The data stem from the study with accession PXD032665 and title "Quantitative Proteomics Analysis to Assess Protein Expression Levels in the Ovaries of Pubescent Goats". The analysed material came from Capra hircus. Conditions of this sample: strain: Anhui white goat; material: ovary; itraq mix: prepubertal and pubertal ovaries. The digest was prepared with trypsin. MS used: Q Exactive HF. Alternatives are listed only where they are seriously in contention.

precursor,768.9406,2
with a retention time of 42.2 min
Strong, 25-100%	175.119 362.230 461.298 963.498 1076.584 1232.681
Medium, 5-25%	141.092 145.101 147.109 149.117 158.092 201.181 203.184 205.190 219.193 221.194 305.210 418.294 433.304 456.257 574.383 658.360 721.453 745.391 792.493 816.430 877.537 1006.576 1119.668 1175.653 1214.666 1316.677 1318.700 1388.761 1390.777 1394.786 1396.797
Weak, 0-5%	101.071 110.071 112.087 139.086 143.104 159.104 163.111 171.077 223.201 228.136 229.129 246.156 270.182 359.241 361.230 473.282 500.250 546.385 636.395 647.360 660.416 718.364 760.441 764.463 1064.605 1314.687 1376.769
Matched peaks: y1 +R at 175.119, y2 +A at 246.156, y3 +L at 359.241, y4 +N at 473.282, y6 +GQ at 658.360, y7 +S at 745.391, y8 +A at 816.430, y9 +F at 963.498, y10 +L at 1076.584, y11 +V at 1175.653, b1 +(+304.21)-G at 362.230, b2 +V at 461.298, b3 +L at 574.383, b4 +F at 721.453, b5 +A at 792.493, b8 +SGQ at 1064.605, y1-NH3 at 158.092, y2-NH3 at 229.129, y4-NH3 at 456.257, a2 at 433.304, a3 at 546.385, parent-NH3++ at 760.441, int. NL at 228.136, imm Q at 101.071, imm R-NH3 at 112.087, whole tag at 305.210
Top candidate: (+304.21)-GVLFASGQNLAR (confident, 99%)
Calculated monoisotopic mass: 1535.8727 Da; Precursor mass error: -3.9 ppm; Matched intensity: 49%; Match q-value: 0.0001; Protein match: Cytosol aminopeptidase (LAP3, A0A452DVV1); Taxon: Capra hircus; Residues whose order the peaks leave open: G7-Q8